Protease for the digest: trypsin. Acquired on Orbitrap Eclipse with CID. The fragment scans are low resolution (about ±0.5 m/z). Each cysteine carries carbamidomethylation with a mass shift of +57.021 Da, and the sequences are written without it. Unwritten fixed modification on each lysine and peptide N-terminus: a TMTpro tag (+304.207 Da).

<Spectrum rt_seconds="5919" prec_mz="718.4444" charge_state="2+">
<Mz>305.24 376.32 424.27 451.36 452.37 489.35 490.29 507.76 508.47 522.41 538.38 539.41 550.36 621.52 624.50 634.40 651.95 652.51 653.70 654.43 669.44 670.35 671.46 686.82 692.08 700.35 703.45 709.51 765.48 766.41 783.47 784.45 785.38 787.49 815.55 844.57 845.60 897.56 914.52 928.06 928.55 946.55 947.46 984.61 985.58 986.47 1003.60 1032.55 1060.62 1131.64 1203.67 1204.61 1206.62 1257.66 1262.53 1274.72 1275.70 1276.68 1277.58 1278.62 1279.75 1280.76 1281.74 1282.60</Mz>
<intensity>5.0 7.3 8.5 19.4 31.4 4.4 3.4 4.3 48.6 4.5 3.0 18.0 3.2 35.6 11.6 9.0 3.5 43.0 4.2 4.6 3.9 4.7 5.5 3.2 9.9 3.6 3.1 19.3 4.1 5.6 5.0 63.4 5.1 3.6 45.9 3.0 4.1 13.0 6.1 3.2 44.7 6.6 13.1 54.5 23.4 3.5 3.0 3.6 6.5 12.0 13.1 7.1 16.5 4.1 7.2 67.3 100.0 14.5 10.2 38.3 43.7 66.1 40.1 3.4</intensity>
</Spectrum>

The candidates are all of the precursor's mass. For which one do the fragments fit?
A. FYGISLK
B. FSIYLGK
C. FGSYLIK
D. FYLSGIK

Candidate B. Ion types: b and y; matched: 5 for A, 11 for B, 5 for C and 6 for D.

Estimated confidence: confident, 99%
Peak annotations: {"a1": 424.27, "y1": 451.36, "b1": 452.37, "y2": 508.47, "b2": 539.41, "y3": 621.52, "a3": 624.50, "b3-H2O": 634.40, "b3": 652.51, "b3 iso1": 653.70, "prec-H2O^2+": 709.51, "y4": 784.45, "y4 iso1": 785.38, "a4": 787.49, "b4": 815.55, "y5": 897.56, "b5": 928.55, "y6": 984.61}